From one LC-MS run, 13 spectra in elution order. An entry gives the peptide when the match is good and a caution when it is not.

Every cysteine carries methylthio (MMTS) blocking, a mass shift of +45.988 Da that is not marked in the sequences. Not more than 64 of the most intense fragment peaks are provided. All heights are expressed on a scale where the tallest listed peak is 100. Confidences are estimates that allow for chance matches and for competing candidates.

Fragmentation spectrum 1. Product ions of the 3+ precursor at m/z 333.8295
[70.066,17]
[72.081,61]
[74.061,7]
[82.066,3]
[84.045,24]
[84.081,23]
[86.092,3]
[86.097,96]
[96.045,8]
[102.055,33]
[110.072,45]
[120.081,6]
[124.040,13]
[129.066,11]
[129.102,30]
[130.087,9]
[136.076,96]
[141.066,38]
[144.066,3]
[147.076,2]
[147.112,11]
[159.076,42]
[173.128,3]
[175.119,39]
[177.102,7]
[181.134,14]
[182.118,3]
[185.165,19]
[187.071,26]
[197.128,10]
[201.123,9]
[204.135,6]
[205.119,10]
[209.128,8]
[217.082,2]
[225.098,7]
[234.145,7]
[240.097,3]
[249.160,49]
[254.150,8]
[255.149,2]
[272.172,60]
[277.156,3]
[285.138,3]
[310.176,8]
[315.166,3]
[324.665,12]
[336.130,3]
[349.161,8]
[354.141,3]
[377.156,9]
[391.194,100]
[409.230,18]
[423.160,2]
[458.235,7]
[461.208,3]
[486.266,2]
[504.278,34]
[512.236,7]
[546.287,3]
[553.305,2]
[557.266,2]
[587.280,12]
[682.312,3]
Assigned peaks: no ion series assigned
Best hit: no peptide assigned

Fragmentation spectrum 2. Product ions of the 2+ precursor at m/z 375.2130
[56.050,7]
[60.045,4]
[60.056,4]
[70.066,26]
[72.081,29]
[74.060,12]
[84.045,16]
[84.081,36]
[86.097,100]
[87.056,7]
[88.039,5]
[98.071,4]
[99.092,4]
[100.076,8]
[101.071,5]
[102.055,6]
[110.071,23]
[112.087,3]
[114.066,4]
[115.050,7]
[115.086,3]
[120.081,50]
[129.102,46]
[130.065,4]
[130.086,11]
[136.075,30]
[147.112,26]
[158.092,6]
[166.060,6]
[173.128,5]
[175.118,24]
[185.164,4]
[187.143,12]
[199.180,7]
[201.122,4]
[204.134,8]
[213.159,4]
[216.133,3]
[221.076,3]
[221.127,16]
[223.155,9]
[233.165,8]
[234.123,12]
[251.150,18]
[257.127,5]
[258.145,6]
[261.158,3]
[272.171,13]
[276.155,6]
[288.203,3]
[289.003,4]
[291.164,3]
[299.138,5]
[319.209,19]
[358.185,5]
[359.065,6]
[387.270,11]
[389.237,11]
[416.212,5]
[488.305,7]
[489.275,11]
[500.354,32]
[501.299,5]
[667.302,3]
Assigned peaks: no ion series assigned
Best hit: no confident match

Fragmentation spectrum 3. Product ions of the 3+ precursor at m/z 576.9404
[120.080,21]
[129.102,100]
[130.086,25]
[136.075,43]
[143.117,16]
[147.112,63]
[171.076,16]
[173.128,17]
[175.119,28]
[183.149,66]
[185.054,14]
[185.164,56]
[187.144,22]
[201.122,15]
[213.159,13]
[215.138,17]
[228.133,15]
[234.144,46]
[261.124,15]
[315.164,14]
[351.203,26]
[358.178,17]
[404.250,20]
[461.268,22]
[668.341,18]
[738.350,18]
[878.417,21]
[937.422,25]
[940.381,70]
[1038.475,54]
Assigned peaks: no ion series assigned
Best hit: no peptide assigned

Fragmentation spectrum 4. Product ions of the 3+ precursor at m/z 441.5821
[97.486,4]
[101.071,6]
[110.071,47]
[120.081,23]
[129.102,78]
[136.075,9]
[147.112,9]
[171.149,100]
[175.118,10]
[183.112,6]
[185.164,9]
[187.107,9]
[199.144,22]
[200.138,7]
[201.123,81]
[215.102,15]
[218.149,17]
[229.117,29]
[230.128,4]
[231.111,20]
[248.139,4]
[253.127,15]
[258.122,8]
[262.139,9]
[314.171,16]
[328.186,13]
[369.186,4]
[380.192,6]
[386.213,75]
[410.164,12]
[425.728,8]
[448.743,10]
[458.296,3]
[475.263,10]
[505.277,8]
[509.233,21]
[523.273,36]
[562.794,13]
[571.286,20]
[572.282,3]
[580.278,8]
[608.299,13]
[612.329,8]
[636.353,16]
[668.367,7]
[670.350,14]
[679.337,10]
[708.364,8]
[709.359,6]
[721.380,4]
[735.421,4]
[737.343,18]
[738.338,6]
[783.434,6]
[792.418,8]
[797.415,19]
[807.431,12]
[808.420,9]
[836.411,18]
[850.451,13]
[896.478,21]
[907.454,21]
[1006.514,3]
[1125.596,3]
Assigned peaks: no ion series assigned
Best hit: no reliable match

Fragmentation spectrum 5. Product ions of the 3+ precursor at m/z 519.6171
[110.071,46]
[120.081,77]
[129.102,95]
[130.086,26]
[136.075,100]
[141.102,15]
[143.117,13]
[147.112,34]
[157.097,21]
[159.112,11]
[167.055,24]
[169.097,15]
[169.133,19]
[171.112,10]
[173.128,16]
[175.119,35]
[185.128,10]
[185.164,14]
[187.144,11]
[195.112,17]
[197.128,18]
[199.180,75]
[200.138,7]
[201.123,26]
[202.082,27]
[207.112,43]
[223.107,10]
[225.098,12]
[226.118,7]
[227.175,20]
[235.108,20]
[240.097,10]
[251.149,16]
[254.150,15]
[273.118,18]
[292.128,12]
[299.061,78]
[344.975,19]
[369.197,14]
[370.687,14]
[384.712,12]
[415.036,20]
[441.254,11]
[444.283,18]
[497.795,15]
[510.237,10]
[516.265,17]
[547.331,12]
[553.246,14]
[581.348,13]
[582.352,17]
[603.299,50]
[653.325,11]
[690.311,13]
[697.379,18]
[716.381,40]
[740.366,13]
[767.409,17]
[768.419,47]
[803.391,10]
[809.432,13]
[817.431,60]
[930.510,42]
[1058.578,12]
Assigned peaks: no ion series assigned
Best hit: unidentified
Seems to contain ions of: ILSNAQLTLSFGHR [z=3] - y1 175.119, b2 227.175, y3 369.197, y4 516.265, y5 603.299, y6 716.381, y7 817.431, y8 930.510, y9 1058.578

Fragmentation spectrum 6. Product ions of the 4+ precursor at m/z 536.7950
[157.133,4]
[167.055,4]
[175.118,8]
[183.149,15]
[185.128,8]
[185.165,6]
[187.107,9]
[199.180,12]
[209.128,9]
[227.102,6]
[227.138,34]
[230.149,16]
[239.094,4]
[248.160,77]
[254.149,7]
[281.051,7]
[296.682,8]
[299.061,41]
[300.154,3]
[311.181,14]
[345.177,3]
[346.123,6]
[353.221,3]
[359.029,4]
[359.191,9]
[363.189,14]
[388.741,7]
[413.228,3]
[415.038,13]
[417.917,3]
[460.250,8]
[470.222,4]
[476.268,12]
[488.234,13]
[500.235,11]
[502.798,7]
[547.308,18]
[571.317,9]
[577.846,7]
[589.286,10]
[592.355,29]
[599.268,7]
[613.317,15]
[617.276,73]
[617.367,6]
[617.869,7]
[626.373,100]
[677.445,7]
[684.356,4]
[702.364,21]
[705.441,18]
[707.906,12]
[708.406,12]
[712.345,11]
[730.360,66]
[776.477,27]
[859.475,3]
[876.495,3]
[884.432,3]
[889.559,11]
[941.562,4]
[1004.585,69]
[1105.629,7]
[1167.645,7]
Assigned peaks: no ion series assigned
Best hit: unidentified

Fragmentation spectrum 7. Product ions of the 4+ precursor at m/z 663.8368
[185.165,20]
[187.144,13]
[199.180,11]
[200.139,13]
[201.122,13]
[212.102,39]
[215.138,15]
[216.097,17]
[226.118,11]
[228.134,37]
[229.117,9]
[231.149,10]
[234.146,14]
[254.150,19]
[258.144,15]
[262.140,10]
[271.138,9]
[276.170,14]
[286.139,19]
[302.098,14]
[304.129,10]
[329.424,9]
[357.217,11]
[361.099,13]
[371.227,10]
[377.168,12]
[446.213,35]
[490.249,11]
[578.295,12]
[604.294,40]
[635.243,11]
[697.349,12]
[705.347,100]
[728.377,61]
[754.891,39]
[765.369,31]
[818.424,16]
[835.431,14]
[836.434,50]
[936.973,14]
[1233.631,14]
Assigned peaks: no ion series assigned
Best hit: no peptide assigned

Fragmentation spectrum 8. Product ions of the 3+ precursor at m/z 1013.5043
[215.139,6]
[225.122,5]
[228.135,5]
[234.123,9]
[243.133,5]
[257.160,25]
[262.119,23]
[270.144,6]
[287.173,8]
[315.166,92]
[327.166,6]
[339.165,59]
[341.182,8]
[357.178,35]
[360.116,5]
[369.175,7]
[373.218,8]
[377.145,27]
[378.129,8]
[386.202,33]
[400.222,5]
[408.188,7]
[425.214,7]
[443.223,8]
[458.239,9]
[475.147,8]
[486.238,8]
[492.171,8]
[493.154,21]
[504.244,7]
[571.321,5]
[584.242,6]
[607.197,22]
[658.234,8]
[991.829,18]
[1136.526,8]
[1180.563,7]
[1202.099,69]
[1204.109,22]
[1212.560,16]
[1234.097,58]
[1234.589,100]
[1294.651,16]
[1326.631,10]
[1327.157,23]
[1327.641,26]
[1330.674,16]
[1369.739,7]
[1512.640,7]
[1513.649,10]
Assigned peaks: no ion series assigned
Best hit: unidentified

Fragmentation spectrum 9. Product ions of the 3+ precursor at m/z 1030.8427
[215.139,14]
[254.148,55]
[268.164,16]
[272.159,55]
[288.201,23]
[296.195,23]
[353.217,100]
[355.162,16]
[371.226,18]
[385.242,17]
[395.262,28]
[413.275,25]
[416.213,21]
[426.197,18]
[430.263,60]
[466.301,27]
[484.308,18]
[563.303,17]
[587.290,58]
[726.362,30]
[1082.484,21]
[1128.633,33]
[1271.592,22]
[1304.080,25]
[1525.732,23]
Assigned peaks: no ion series assigned
Best hit: none found

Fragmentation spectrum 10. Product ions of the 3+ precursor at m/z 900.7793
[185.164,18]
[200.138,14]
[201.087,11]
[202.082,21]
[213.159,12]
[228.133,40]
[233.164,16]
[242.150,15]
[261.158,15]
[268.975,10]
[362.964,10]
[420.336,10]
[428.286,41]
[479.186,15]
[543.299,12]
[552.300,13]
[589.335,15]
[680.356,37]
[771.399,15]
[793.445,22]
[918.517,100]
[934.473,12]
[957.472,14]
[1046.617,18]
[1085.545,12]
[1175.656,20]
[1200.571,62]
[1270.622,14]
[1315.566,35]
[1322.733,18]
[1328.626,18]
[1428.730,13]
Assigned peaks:
a2: 233.164
b2: 261.158
y4: 552.300
b5: 589.335
y5: 680.356
b7-17: 771.399
y6: 793.445
b9-17: 957.472
y8: 1085.545
y9: 1200.571
y10: 1328.626
Best hit: LFTNIQAADNGQVQDEYIQEYIK [0.90]
Mass error: +3.0 ppm; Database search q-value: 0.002; Protein match: Importin beta-like protein KAP122 (KAP122, P32767); Location: 384-406; Taxon: Saccharomyces cerevisiae; Residues whose order the peaks leave open: L1-F2, T3-I5, Q6-V13, E16-Y17, E20-K23

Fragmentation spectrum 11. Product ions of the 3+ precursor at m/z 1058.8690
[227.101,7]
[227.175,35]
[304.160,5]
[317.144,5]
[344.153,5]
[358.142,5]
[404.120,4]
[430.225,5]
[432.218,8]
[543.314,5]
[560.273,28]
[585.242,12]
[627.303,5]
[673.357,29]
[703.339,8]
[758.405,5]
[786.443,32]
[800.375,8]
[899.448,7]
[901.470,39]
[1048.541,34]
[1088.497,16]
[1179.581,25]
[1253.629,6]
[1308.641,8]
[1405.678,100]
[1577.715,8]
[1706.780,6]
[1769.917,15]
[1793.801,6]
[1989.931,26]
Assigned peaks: no ion series assigned
Best hit: none found

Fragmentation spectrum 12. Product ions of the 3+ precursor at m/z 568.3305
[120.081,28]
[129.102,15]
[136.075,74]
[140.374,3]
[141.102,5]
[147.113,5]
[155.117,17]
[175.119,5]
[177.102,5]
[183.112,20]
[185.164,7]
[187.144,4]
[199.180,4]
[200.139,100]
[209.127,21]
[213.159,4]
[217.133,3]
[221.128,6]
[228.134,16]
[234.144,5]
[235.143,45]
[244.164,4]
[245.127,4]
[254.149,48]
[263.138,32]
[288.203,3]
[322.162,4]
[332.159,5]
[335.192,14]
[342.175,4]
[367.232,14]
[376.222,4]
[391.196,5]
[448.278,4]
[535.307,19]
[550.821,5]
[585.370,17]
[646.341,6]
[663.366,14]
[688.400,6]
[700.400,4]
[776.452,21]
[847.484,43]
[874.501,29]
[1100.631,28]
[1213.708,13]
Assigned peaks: no ion series assigned
Best hit: unidentified

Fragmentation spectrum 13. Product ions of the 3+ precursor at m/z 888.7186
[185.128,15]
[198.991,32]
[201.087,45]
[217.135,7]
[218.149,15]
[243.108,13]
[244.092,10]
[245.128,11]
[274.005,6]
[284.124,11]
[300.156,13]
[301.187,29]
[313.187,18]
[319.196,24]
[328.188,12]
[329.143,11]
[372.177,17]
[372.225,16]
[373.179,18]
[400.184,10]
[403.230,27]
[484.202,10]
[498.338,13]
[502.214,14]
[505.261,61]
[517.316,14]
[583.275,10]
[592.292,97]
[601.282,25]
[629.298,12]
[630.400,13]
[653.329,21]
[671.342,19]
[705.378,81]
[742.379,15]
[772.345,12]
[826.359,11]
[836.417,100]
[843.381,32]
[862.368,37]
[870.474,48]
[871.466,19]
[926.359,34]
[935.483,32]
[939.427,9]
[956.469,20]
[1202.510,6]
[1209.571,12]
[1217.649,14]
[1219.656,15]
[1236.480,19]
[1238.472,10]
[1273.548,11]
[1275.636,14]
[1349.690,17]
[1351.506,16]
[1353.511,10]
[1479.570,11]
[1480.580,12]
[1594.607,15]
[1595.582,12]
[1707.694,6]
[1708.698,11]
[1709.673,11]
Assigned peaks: no ion series assigned
Best hit: unknown

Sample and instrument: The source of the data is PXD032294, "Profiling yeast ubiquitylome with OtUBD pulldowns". The sample is from Saccharomyces cerevisiae. The sample: material: whole cell lysate, affinity pulldown eluate; medium: YPD; time: mid-exponential phase. Digested with trypsin. The measurements were made on Q Exactive.